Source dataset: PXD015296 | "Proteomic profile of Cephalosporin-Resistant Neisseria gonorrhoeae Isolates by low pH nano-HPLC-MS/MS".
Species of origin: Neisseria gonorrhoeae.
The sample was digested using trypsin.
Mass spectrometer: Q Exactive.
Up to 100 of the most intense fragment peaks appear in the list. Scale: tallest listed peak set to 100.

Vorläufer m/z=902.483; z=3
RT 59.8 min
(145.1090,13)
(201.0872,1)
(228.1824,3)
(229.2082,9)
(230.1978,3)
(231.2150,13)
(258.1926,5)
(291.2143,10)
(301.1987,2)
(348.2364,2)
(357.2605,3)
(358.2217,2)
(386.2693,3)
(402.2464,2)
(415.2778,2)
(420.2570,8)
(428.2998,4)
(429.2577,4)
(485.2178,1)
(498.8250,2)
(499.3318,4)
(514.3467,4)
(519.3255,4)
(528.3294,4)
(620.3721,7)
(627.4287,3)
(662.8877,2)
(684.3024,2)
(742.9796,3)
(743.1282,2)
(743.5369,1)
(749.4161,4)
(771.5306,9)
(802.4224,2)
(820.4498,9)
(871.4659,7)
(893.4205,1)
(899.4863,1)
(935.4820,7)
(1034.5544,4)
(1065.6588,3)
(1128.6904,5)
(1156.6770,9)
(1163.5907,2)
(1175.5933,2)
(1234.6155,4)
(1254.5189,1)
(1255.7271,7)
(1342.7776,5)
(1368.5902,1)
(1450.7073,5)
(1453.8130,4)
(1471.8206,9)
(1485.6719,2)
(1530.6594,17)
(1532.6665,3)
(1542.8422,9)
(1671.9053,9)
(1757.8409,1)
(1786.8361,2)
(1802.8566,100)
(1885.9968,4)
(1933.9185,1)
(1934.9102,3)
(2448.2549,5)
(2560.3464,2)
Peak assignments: 145.1090 [intact tag] | 201.0872 [int EA] | 230.1978 [a1] | 258.1926 [b1] | 291.2143 [y1] | 357.2605 [b2] | 386.2693 [b5^2] | 402.2464 [y2-H2O] | 415.2778 [int AAK(itraq4)] | 420.2570 [y2] | 428.2998 [b3] | 485.2178 [int PQC(cam)V] | 498.8250 [b7^2] | 499.3318 [b4] | 514.3467 [int VAAK(itraq4)] | 519.3255 [y3] | 620.3721 [y4] | 662.8877 [b10-H2O^2] | 743.5369 [a5] | 749.4161 [y5] | 771.5306 [b5] | 820.4498 [y6] | 935.4820 [y7] | 1034.5544 [y8] | 1156.6770 [b8] | 1163.5907 [y9] | 1234.6155 [y10] | 1255.7271 [b9] | 1342.7776 [b10] | 1450.7073 [y12] | 1453.8130 [b11-H2O] | 1471.8206 [b11] | 1542.8422 [b12] | 1671.9053 [b13] | 1885.9968 [b15] | 1934.9102 [y16] | 2448.2549 [y20]
Putative peptide: (itraq4)-IVAAK(itraq4)PQC(cam)VSEAEVDAETVEK(itraq4)
Confidence: 99%
Mods: an iTRAQ 4-plex tag on the N-terminus, an iTRAQ 4-plex tag on K5, carbamidomethylation on C8 and an iTRAQ 4-plex tag on K21; Elemental formula: C108[13C]9H197N28[15N]3O39S; Calculated mass: 2704.4319 Da; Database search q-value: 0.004; Peptide ends: one end was not made by the enzyme; Order not shown by the fragments: P6-Q7